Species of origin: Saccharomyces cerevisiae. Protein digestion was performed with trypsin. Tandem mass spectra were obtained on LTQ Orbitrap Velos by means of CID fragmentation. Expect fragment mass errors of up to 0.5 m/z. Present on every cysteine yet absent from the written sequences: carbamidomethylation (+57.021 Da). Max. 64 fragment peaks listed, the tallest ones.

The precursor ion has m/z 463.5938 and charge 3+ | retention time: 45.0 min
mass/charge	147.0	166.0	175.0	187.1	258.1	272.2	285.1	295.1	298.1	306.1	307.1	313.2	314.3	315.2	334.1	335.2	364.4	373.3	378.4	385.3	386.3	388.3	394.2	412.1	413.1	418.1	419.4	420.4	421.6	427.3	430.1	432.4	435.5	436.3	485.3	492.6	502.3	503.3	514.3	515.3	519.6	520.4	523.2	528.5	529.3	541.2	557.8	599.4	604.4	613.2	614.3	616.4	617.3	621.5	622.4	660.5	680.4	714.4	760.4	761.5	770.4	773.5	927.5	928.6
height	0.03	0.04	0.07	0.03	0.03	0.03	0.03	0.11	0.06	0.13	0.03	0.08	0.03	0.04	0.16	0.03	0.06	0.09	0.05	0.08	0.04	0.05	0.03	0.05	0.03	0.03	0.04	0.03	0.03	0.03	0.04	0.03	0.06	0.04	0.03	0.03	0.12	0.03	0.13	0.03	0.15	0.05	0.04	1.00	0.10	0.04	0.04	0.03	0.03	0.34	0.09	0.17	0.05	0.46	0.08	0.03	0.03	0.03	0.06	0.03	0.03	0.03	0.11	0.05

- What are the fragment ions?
  * 147.0 = y1 +K
* 388.3 = y3 +LQ
* 502.3 = y4 +N
* 616.4 = y5 +N
* 927.5 = y8 +PTL
* 528.5 = y9^2+ +K
* 621.5 = y10^2+ +W
* 334.1 = b2 +FW
* 660.5 = b5 +KPT
* 773.5 = b6 +L
* 557.8 = b9^2+ +NNL
* 306.1 = a2
* 519.6 = y9-18^2+ or y9-17^2+
* 503.3 = y4 isotope
* 617.3 = y5 isotope
* 928.6 = y8 isotope

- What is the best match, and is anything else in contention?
  FWKPTLNNLQK, probability 99%

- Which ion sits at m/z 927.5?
  The peak at m/z 927.5 is the ion y8, which here means the last 8 residues (PTLNNLQK), charge 1+.

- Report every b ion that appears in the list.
  b2, b5, b6 and b9.

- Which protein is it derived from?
  Rho-GTPase-activating protein RGD3 (RGD3, P38870), residues 74 to 84.

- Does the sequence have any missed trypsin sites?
  None present.